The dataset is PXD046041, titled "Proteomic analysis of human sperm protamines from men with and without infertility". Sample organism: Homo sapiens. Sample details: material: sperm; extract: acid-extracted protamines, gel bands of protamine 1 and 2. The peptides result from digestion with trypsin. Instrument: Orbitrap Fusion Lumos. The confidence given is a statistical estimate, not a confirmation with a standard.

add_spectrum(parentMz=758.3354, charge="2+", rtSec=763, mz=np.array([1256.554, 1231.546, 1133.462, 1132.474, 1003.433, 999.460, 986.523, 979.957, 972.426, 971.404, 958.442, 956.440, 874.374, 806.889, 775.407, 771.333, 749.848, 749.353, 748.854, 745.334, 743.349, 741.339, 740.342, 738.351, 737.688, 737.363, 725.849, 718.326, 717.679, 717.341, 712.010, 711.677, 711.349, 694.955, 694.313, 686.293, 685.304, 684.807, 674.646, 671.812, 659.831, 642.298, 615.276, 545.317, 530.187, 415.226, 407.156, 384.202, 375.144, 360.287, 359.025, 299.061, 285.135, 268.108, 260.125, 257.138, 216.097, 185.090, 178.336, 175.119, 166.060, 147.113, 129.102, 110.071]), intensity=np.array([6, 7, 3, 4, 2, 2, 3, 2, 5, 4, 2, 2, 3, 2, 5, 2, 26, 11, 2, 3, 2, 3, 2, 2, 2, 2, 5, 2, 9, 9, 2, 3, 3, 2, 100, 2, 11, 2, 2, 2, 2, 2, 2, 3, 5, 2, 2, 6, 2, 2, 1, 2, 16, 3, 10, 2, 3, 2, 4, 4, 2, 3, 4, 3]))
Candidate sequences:
1) FHVEEEGKGQDPSG (very strong, 99%)
PTMs: none
Monoisotopic mass: 1514.6638 Da
Matched intensity: 20%
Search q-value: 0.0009
Species: Homo sapiens
Observed mass: 1514.656 Da
Termini: one end was not made by the enzyme
Residues the ladder does not order: G7-K8, G9-Q10, P12-G14
Fragment annotation: 260.125 (y3), 375.144 (y4), 745.334 (y8), 1003.433 (y10), 1132.474 (y11), 1231.546 (y12), 684.807 (y13^2+), 285.135 (b2), 384.202 (b3), 642.298 (b5), 771.333 (b6), 956.440 (b8), 1256.554 (b11), 257.138 (a2), 110.071 (H immonium)